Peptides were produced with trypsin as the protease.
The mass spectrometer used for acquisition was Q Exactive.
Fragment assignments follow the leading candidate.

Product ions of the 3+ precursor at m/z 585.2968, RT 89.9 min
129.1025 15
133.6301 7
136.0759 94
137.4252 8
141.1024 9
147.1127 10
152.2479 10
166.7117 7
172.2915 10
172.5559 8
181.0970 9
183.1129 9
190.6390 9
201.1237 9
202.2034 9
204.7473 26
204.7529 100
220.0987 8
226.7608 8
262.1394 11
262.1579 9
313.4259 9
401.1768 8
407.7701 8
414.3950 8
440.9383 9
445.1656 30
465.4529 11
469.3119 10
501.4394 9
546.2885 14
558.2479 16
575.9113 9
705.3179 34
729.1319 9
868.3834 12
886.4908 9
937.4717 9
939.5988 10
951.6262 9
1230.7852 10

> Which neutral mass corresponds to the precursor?
1752.869 Da, calculated as (m/z − 1.00728) × 3.

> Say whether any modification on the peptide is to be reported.
Yes, carbamidomethylation on C1.

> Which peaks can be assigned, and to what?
{"y1-H2O": 129.10, "Imm-Y": 136.08, "y1": 147.11, "y2": 262.14, "b3": 445.17, "y5": 546.29, "b4": 558.25, "b5": 705.32, "b6": 868.38, "y8": 886.49}

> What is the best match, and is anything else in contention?
1. C(+57.02)FHIFYQVLNGLDK 99%